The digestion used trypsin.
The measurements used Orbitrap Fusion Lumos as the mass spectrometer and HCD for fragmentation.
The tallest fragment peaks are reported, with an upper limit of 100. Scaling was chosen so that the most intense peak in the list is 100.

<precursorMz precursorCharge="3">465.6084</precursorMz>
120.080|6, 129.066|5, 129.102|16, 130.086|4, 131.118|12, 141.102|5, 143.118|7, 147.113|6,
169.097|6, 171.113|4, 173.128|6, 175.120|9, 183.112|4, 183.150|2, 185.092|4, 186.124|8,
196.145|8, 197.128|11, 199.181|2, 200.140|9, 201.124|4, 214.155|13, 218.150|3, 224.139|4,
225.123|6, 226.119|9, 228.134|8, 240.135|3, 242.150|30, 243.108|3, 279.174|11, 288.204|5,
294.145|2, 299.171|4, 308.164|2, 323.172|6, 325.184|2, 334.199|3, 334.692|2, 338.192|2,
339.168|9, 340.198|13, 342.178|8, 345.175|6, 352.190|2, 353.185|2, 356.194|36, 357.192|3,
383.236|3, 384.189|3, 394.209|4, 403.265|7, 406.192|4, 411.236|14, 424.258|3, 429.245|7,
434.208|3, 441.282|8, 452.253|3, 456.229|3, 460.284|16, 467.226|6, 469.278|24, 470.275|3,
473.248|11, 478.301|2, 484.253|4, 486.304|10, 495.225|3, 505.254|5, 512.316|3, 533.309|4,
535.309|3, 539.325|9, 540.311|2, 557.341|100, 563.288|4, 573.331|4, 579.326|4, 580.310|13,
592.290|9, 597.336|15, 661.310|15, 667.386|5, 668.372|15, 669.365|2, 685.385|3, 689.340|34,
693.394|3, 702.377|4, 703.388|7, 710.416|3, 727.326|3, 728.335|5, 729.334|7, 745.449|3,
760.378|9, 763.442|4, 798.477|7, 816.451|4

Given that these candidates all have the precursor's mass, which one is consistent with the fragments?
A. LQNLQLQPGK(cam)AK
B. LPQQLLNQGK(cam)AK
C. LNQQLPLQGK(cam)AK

Answer: A
Count of matched b and y ions: 12 for A, 5 for B and 9 for C.

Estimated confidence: 85%
What each peak is: y(1) (147.11); y(2) (218.15); y(3) (403.27); y(4) (460.28); y(5) (557.34); y(5)(2+) (279.17); y(7) (798.48); b(2) (242.15); b(3) (356.19); b(4) (469.28); b(5) (597.34); b(6) (710.42); y(1)-18 (129.10); y(1)-17 (130.09); y(2)-18 (200.14); y(2)-17 (201.12); y(5)-17 (540.31); y(6)-17 (668.37); y(6)-17(2+) (334.69); b(2)-18 (224.14); b(2)-17 (225.12); b(3)-17 (339.17); b(4)-17 (452.25); b(5)-18 (579.33); b(5)-17 (580.31); b(6)-17 (693.39); a(2) (214.16); a(4) (441.28); internal QP (226.12); internal NL (228.13); internal QN (243.11); internal PGK(cam) (340.20); internal PGK(cam)A (411.24); internal QNLQ (484.25)